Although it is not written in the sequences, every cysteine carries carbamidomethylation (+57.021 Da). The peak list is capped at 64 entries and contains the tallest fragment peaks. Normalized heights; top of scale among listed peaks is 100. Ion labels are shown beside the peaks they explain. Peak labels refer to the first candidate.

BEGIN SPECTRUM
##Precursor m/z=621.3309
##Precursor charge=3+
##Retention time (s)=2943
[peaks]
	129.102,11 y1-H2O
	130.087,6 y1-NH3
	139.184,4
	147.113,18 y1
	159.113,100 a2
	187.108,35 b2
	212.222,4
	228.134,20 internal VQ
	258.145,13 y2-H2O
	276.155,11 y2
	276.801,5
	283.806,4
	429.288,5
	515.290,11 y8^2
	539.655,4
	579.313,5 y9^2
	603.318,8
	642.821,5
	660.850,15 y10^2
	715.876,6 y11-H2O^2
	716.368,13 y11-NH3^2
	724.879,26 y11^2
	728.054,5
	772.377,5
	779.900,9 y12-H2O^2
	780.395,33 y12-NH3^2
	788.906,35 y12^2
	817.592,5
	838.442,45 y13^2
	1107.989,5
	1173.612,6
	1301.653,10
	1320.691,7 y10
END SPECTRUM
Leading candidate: SVVQQYQLREQQVEK
Posterior probability: 99%
Modified residues: none
Share of listed intensity explained: 85%
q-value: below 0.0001
Organism: Trichoplusia ni
Residues the ladder does not order: S1-V2, L8-V13

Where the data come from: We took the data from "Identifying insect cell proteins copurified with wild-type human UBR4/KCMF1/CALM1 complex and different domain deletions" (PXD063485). The biological material was derived from Trichoplusia ni. The sample: strain: High Five cells; material: purified recombinant human UBR4/KCMF1/CALM1 complex with copurified insect proteins; extract: HisTrap affinity and size-exclusion purification. Digested with trypsin. Instrument: Orbitrap Exploris 480, HCD.